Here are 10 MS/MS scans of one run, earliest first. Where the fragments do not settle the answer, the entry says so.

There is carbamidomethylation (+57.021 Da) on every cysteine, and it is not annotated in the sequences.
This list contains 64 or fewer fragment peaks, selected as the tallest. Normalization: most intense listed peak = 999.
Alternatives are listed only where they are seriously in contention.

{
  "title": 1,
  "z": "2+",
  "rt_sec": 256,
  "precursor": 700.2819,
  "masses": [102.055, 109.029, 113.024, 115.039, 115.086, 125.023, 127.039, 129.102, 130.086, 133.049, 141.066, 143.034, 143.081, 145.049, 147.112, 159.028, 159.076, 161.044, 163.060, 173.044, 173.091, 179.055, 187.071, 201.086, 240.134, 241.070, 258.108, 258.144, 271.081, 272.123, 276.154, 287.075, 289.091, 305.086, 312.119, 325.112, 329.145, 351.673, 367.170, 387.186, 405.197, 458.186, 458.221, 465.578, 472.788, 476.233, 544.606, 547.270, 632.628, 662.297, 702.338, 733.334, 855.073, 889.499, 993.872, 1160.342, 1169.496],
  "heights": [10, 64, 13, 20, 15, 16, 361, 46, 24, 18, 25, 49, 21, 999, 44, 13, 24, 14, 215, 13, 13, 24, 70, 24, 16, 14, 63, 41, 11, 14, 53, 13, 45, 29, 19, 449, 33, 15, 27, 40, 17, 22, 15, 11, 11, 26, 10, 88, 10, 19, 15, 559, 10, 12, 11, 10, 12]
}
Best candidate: unassigned

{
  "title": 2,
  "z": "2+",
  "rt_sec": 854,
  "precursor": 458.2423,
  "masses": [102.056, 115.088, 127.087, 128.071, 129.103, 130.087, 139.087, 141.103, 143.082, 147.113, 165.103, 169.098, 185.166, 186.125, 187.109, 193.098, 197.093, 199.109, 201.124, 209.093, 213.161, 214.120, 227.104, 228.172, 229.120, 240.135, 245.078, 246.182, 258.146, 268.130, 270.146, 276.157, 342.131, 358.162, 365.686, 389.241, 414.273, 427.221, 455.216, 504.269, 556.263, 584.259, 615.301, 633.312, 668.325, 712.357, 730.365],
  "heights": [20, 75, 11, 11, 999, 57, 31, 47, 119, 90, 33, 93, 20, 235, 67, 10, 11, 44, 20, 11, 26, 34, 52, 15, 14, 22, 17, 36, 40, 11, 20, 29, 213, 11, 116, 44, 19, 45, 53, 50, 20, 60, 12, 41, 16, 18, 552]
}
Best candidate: GKPEDLEK
Confidence: 0.98
Formula: C39H66N10O15
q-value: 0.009
Ion assignments:
imm. E 102.056
y1-H2O 129.103
y1-NH3 130.087
y1 147.113
b2-NH3 169.098
b2 186.125
y2-H2O 258.146
y2 276.157
int PED 342.131
int EDL 358.162
y6²⁺ 365.686
y3 389.241
int PEDL 455.216
y4 504.269
int PEDLE 584.259
y5-H2O 615.301
y5 633.312
y6-H2O 712.357
y6 730.365

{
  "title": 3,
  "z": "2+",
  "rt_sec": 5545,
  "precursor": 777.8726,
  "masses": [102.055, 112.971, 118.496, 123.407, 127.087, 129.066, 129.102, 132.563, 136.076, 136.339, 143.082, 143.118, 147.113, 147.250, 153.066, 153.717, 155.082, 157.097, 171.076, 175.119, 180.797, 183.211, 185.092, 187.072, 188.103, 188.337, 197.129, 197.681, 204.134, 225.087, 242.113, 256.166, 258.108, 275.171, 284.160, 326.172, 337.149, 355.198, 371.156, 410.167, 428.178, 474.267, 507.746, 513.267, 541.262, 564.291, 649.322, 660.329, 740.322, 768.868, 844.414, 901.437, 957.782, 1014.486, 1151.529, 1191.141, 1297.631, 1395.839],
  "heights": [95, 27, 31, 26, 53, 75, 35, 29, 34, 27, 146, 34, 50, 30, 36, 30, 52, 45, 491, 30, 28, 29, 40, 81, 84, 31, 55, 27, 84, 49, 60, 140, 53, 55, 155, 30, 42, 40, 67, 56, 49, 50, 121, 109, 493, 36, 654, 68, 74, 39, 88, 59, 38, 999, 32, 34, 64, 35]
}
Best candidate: unknown

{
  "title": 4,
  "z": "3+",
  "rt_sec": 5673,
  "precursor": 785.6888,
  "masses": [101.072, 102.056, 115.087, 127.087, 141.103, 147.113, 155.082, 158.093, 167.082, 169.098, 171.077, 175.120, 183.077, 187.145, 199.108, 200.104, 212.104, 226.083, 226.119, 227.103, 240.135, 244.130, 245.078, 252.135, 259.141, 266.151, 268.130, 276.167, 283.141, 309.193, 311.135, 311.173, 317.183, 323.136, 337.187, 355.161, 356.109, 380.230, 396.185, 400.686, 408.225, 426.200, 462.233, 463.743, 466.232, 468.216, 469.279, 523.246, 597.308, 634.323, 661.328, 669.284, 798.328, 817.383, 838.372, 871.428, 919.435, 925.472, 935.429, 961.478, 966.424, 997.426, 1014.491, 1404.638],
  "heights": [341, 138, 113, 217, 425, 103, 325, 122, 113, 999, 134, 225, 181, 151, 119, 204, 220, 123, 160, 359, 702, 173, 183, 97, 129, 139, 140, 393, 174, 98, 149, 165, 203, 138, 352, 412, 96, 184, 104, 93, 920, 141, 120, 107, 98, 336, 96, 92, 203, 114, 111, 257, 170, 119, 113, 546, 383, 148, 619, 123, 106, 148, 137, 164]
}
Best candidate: unidentified

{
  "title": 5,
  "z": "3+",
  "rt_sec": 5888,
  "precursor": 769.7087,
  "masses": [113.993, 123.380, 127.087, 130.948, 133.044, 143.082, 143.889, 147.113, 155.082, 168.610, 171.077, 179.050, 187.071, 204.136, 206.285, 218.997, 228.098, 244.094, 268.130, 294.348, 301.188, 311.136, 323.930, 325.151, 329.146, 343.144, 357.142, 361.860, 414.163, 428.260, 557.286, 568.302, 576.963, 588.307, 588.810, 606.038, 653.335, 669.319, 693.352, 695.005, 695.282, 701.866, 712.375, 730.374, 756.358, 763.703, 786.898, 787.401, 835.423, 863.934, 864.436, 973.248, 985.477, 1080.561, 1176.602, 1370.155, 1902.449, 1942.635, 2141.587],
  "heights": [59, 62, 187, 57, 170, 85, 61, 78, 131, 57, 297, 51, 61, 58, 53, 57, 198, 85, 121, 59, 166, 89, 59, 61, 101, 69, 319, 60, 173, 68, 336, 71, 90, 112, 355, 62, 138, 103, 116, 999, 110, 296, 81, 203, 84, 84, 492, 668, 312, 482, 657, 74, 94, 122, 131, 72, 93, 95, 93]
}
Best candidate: unknown

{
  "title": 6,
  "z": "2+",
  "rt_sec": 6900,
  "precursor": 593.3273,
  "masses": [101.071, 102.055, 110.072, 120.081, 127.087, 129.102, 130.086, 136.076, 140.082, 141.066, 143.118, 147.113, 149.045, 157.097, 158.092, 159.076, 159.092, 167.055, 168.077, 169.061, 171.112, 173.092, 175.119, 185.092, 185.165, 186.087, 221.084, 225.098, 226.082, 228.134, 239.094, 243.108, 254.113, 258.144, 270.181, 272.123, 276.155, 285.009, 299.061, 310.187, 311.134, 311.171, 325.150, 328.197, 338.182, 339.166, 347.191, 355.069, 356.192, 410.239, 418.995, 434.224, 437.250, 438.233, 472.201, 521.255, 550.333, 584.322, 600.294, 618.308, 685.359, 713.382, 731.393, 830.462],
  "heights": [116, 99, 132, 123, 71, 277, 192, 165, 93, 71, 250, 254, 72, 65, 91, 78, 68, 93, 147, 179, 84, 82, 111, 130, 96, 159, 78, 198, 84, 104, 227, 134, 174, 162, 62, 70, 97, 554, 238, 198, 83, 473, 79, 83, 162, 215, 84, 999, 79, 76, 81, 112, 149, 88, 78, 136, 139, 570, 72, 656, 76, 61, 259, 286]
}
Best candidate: QPTKLNEVEK
Confidence: 0.75
Ion assignments:
a1 101.071
imm. E 102.055
y1-H2O 129.102
y1-NH3 130.086
y1 147.113
y2-H2O 258.144
y2 276.155
b4-H2O 437.250
b4-NH3 438.233
int NEVE 472.201
b5-H2O 550.333
p-H2O²⁺ 584.322
y5-H2O 600.294
y5 618.308
y6-H2O 713.382
y6 731.393

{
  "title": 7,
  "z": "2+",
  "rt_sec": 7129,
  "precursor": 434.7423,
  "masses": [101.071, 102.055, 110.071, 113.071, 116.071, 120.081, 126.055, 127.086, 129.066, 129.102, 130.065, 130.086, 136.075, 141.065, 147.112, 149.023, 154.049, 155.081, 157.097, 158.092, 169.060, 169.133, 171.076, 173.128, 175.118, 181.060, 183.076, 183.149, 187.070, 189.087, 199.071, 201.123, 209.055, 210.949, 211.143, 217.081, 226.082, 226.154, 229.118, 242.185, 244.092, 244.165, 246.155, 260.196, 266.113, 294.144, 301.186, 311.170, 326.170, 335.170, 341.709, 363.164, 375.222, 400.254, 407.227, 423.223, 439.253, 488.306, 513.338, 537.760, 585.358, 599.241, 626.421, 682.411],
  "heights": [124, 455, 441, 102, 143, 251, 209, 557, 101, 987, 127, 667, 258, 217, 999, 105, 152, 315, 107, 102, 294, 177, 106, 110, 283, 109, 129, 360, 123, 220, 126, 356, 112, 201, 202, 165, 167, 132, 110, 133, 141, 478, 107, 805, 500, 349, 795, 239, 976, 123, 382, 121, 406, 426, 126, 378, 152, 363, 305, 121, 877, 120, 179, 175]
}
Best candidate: EGPPLDLK
Confidence: 0.95
Formula: C39H65N9O13
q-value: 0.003
Protein: Uncharacterized protein (Bma-dig-1, A0A4E9F4E4)
Ion assignments:
a1 102.055
y1-H2O 129.102
y1-NH3 130.086
y1 147.112
b2-H2O 169.060
b2 187.070
y2-H2O 242.185
y2 260.196
b3-H2O 266.113
int PLD 326.170
y6²⁺ 341.709
b4-H2O 363.164
y3 375.222
int PPLD 423.223
int PLDL 439.253
y4 488.306
y5 585.358
y6 682.411
Probable co-eluting peptide: ENILVGPK (2+), giving b2 244.092, y2 244.165, y3 301.186, y4 400.254, y5 513.338, y6 626.421

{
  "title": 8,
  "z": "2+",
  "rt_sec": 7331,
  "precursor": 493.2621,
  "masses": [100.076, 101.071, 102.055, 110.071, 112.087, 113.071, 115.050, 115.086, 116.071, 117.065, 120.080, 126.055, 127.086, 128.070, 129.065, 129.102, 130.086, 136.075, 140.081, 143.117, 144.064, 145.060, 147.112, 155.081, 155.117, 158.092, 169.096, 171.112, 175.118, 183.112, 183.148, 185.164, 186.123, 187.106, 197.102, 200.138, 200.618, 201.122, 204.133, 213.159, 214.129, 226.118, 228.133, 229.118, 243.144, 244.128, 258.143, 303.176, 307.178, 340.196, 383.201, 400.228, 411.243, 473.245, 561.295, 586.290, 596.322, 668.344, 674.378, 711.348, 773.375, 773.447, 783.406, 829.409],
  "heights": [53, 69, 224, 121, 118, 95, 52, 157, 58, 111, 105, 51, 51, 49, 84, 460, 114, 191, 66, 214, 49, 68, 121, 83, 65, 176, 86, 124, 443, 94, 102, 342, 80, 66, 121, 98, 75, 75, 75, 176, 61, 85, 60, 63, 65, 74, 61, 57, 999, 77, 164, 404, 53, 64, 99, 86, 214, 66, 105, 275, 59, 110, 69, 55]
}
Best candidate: SGIDGRPGAR
Confidence: 0.90
Formula: C39H68N16O14
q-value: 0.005
Protein: Bm2854 (Bm2854, A0A0K0J7S1)
Ion assignments:
imm. R-NH3 112.087
a2 117.065
b2 145.060
y1-NH3 158.092
y1 175.118
int PGA 226.118
b3 258.143
y3 303.176
y6²⁺ 307.178
y4-NH3 383.201
y4 400.228
b6 586.290
y6-NH3 596.322
y7-NH3 711.348

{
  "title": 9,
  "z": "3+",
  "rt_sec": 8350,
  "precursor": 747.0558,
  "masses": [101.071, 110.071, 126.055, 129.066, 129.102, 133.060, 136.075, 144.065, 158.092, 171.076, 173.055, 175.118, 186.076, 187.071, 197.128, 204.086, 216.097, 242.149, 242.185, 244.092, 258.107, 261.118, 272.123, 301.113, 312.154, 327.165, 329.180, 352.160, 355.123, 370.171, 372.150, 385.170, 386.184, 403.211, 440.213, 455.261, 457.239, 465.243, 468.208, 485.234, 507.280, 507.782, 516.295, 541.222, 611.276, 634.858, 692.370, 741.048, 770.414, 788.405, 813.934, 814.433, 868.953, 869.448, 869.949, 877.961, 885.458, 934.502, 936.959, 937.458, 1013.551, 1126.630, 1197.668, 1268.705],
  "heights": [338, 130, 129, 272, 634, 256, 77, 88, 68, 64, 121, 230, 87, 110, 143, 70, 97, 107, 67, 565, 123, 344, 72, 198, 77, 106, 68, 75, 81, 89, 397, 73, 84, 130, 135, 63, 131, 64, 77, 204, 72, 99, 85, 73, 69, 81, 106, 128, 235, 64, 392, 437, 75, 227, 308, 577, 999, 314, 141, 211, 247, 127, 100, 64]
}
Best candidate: none found

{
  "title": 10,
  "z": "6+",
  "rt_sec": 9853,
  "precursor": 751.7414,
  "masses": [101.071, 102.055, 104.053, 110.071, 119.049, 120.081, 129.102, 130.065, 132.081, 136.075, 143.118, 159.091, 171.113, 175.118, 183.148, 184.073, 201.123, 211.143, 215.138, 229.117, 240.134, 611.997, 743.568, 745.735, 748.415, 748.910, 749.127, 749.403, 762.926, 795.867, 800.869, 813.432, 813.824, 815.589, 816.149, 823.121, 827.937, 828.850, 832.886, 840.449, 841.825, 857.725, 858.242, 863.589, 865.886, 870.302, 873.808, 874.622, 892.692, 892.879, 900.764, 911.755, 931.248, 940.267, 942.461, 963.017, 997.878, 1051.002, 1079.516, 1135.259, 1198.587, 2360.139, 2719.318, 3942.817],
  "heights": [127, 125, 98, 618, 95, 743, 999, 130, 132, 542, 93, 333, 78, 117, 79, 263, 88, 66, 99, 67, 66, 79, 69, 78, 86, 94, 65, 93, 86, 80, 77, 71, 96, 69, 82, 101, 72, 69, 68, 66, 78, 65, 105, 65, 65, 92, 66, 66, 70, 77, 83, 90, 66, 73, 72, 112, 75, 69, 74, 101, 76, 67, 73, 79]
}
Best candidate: unidentified

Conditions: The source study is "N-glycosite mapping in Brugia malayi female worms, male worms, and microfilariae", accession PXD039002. The sample was prepared from Brugia malayi. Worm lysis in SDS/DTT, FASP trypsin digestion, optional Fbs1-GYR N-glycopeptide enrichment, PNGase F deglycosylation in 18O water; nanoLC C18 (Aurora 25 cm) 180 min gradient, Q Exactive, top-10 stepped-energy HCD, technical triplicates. Conditions of this sample: material: whole worms; time: adult male; treatment: PNGase F deglycosylation in 18O water; extract: total tryptic peptides (no enrichment). Enzyme: trypsin. MS used: Q Exactive.